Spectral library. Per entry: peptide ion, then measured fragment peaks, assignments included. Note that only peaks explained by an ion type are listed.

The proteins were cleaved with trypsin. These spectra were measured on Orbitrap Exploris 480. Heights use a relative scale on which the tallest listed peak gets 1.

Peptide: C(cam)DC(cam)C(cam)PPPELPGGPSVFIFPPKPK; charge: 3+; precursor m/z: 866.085
102.055   0.20 (E immonium), 120.081   0.97 (F immonium), 129.102   0.67 (y1-H2O), 130.086   0.13 (y1-NH3), 133.043   0.38 (a1)
147.113   0.34 (y1), 212.103   0.22 (int PGG), 226.155   0.20 (y2-H2O), 244.165   0.33 (y2), 276.064   0.27 (b2)
323.209   0.44 (int PPK), 397.208   0.22 (int ELPG), 421.208   0.39 (int PPPE), 436.095   0.32 (b3), 534.293   0.26 (int PPPEL)
566.365   1.00 (y5), 596.126   0.21 (b4), 693.174   0.13 (b5), 713.431   0.30 (y6), 734.419   0.40 (y14^2)
952.535   0.37 (y18^2), 953.034   0.49 (y18^2 13C), 973.593   0.30 (y8), 1001.062   0.42 (y19^2), 1016.329   0.16 (b8)
1129.404   0.14 (b9), 1370.774   0.16 (y13), 1467.847   0.45 (y14)
ID confidence: 99%